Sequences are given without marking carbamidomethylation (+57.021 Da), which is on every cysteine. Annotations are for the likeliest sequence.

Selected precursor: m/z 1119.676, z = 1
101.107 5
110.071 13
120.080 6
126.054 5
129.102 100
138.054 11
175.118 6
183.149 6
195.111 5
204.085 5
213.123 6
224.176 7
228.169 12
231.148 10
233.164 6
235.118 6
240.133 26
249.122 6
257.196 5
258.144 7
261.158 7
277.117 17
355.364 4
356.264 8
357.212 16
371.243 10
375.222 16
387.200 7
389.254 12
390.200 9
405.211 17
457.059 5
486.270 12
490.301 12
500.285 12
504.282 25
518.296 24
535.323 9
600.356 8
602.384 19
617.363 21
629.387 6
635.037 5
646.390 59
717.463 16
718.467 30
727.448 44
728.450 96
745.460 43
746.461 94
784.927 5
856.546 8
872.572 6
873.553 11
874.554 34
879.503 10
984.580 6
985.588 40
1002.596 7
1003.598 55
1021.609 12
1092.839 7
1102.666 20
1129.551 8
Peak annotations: 646.390 b5, 727.448 b6-H2O, 745.460 b6, 504.282 internal FEKV, 518.296 b4, 602.384 y5, 405.211 internal FEK, 717.463 a6, 357.212 y3-H2O, 375.222 y3, 490.301 a4, 500.285 b4-H2O, 389.254 b3, 873.553 b7, 390.200 internal LFE, 356.264 internal KVK, 1002.596 b8, 387.200 internal FEK-H2O, 984.580 b8-H2O, 120.080 immonium F, 101.107 a1
Rank 1: KLFEKVKEV 0.99
PTMs: none; Calculated monoisotopic mass: 1118.6699 Da; Matched intensity: 33%; Protein match: Fatty acyl-CoA reductase 2 (FAR2, Q96K12); Location: 63-71

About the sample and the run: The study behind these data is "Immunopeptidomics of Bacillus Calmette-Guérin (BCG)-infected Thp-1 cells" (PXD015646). Conditions of this sample: organism: Homo sapiens infected with Mycobacterium bovis BCG; strain: THP-1; material: macrophage-like cells (PMA-differentiated); treatment: infection with BCG-GFP; extract: HLA class I-bound peptides (W6/32 immunoprecipitation); fraction: pooled even HPLC fractions. Protease: none. Spectra were acquired on Orbitrap Fusion Lumos.